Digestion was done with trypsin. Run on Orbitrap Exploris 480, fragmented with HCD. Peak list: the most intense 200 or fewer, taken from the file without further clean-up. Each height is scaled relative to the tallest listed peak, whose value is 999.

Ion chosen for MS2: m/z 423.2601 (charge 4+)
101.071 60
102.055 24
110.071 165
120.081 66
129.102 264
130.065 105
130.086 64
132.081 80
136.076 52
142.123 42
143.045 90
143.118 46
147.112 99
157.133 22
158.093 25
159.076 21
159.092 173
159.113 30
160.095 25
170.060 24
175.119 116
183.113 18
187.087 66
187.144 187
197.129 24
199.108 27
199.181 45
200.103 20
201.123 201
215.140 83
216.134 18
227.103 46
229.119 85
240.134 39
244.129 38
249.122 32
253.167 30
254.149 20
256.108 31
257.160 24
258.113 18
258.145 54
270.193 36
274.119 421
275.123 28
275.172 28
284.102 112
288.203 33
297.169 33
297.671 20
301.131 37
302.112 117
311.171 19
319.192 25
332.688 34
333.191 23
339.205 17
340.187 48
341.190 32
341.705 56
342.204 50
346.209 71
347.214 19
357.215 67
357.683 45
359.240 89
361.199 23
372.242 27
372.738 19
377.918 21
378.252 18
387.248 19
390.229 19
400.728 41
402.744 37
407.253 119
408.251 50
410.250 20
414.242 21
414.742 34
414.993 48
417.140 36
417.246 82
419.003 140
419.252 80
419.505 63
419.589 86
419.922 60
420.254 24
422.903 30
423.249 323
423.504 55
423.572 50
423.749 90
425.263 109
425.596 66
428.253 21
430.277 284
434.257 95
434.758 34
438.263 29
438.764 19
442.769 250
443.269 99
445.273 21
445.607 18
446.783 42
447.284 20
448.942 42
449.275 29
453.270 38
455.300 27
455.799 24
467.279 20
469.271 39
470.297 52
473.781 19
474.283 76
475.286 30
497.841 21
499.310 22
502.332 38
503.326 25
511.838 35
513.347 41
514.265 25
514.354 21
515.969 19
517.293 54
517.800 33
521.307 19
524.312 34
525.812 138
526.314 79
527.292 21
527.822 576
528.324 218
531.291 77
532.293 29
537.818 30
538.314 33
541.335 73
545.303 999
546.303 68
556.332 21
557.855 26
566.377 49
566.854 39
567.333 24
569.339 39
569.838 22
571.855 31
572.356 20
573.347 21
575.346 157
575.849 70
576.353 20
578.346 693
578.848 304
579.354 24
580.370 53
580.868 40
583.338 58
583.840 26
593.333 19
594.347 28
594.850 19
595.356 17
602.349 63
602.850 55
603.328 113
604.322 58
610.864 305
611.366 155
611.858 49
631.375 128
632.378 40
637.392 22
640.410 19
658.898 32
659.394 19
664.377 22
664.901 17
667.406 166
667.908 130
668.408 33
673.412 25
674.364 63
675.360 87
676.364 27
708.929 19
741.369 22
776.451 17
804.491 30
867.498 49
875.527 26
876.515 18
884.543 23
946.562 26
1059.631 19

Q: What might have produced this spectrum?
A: KDLLAVLRLHNAAQK [almost certain, 99%]

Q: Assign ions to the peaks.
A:
  147.112 y1 +K
  275.172 y2 +Q
  346.209 y3 +A
  417.246 y4 +A
  531.291 y5 +N
  469.271 y8^2 +RLH
  525.812 y9^2 +L
  575.346 y10^2 +V
  610.864 y11^2 +A
  667.406 y12^2 +L
  445.273 y12^3
  521.307 y14^3 +DL
  244.129 b2 +KD
  357.215 b3 +L
  470.297 b4 +L
  541.335 b5 +A
  640.410 b6 +V
  455.300 b8^2 +LR
  511.838 b9^2 +L
  580.370 b10^2 +H
  387.248 b10^3
  637.392 b11^2 +N
  425.263 b11^3
  448.942 b12^3 +A
  129.102 y1-H2O
  130.086 y1-NH3
  257.160 y2-H2O
  258.145 y2-NH3
  514.265 y5-NH3
  517.293 y9-NH3^2
  602.349 y11-NH3^2
  658.898 y12-NH3^2
  227.103 b2-NH3
  339.205 b3-H2O
  340.187 b3-NH3
  453.270 b4-NH3
  524.312 b5-NH3
  446.783 b8-NH3^2
  503.326 b9-NH3^2
  571.855 b10-NH3^2
  216.134 a2
  419.003 precursor-NH3^4
  342.204 internal-DLL
  407.253 internal-RLH
  101.071 imm Q
  110.071 imm H
  347.214 y3 M+1
  419.252 precursor-NH3^4 M+1
  419.505 precursor-NH3^4 M+2
  425.596 b11^3 M+1
  445.607 y12^3 M+1
  447.284 b8-NH3^2 M+1
  449.275 b12^3 M+1
  455.799 b8^2 M+1
  526.314 y9^2 M+1
  532.293 y5 M+1
  572.356 b10-NH3^2 M+1
  575.849 y10^2 M+1
  576.353 y10^2 M+2
  580.868 b10^2 M+1
  602.850 y11-NH3^2 M+1
  611.366 y11^2 M+1
  659.394 y12-NH3^2 M+1
  667.908 y12^2 M+1
  668.408 y12^2 M+2

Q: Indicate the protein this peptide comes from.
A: Vitamin B12-dependent ribonucleotide reductase (Amuc_1970, B2UNR7), residues 586 to 600.

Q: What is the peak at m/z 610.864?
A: That's y11^2 at m/z 610.864, in other words the last 11 residues (AVLRLHNAAQK), charge 2+.

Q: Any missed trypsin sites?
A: The number of missed sites is 2: after K1 and R8.

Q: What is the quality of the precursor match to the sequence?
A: The m/z should be 423.2585 in theory, so the error is +3.7 ppm.